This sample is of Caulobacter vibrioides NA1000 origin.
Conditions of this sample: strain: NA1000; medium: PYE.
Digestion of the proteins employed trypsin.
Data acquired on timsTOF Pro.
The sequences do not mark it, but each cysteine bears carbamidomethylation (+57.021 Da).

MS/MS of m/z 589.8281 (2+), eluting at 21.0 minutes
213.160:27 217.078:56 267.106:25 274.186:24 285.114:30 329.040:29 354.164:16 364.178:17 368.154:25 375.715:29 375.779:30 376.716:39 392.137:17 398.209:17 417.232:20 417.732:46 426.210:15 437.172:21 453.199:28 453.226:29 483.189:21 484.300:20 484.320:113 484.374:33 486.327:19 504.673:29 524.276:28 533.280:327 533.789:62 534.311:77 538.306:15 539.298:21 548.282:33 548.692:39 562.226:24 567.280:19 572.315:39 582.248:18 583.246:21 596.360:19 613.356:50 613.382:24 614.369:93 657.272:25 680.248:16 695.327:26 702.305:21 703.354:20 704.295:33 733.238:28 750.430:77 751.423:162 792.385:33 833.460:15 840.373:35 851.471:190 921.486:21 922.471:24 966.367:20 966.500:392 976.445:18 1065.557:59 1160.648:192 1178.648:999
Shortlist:
1) IVDTHEPIVR	almost certain, 99%
Theoretical neutral mass: 1177.6455 Da
Bond coverage: 8 of 9
From protein: Uncharacterized protein (CCNA_01801, A0A0H3CAC3)
Residues the ladder does not order: V9-R10
Fragment ions: 274.19 [y2], 484.32 [y4], 613.36 [y5], 750.43 [y6], 375.72 [y6++], 851.47 [y7], 966.50 [y8], 1065.56 [y9], 533.28 [y9++], 213.16 [b2], 695.33 [b6], 792.39 [b7], 833.46 [y7-H2O], 417.23 [y7-H2O++], 417.73 [y7-NH3++], 524.28 [y9-H2O++], 548.28 [b5-H2O], 1178.65 [precursor], 368.15 [internal THE]